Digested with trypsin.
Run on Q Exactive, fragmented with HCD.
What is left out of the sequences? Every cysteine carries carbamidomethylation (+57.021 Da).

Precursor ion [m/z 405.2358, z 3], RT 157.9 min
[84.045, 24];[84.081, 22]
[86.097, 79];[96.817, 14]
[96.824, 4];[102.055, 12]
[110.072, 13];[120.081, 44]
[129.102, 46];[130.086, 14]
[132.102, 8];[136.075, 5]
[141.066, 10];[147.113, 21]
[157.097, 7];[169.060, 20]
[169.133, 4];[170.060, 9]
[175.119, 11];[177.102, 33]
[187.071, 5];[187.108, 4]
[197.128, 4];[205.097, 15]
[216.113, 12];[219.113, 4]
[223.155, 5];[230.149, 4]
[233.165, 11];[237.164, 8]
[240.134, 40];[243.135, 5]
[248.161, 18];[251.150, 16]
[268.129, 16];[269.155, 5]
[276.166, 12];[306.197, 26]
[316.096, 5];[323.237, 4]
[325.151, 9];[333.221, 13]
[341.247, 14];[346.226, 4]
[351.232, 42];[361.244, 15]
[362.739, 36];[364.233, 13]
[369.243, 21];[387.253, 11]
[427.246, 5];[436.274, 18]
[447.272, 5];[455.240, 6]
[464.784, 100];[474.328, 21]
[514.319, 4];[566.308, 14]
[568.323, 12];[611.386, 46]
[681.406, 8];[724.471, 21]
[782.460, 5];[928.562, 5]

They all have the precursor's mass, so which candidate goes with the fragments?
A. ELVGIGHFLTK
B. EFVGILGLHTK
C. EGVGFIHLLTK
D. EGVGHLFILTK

C
The b and y ions that match come to 4 for A, 2 for B, 13 for C and 9 for D.

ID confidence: almost certain, 99%
Fragment ions: 464.784 (y8++), 86.097 (immonium L/I), 611.386 (y5), 129.102 (y1-H2O), 120.081 (immonium F), 362.739 (y6++), 177.102 (internal-GF-CO), 306.197 (y5++), 84.045 (immonium E-H2O), 84.081 (immonium K-NH3), 724.471 (y6), 474.328 (y4), 147.113 (y1), 169.060 (b2-H2O), 248.161 (y2), 436.274 (y7++), 251.150 (internal-IH), 268.129 (b3-H2O), 205.097 (internal-GF), 361.244 (y3), 130.086 (y1-NH3), 110.072 (immonium H), 364.233 (internal-IHL), 102.055 (a1), 325.151 (b4-H2O), 157.097 (internal-GV), 455.240 (internal-GFIH), 928.562 (y8), 223.155 (internal-IH-CO), 187.071 (b2), 514.319 (y9++), 230.149 (y2-H2O)